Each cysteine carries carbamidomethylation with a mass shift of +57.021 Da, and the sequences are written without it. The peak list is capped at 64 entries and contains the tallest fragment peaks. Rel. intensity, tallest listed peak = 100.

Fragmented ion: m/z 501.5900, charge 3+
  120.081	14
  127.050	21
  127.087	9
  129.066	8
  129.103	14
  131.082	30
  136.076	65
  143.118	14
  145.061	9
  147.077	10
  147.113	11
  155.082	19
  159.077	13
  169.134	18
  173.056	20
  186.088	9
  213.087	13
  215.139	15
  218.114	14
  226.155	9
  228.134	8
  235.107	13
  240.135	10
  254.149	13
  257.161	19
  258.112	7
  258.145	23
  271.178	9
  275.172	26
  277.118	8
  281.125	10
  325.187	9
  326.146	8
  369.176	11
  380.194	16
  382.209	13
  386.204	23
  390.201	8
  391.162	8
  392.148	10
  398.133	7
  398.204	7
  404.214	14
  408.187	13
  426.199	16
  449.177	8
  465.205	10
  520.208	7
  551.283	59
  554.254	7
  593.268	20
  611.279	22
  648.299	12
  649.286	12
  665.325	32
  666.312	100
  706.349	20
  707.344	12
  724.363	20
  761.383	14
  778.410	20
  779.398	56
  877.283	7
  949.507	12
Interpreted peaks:
- y1, 147.113
- y2, 275.172
- y3, 404.214
- y4, 551.283
- y5, 666.312
- y6, 779.398
- y6++, 390.201
- y8, 949.507
- b2, 173.056
- b5, 426.199
- b6, 554.254
- b7, 611.279
- b8, 724.363
- y1-H2O, 129.103
- y2-H2O, 257.161
- y2-NH3, 258.145
- y3-H2O, 386.204
- y5-H2O, 648.299
- y5-NH3, 649.286
- y6-H2O, 761.383
- b5-H2O, 408.187
- b7-H2O, 593.268
- b8-H2O, 706.349
- a2, 145.061
- a5, 398.204
- int(GP-CO), 127.087
- int(GP), 155.082
- int(QG), 186.088
- int(VQ), 228.134
- int(GPV), 254.149
- int(FE), 277.118
- int(PVQ), 325.187
- int(DGPV), 369.176
- int(GPVQ), 382.209
- int(N(+0.98)FE), 392.148
- int(N(+0.98)FEQ), 520.208
- imm(F), 120.081
Call: GDGPVQGIIN(+0.98)FEQK
P(correct): 99%
PTMs: deamidation on N10; Formula: C66H103N17O23; Monoisotopic mass: 1501.7413 Da; Precursor mass error: +4.6 ppm; Bonds covered: 10 of 13; Protein match: Superoxide dismutase [Cu-Zn] (SOD1, P00441); Order not fixed by the main ion series: G1-D2, G3-V5

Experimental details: Sample source (organism): Homo sapiens. Digested with trypsin. Fragmentation = HCD.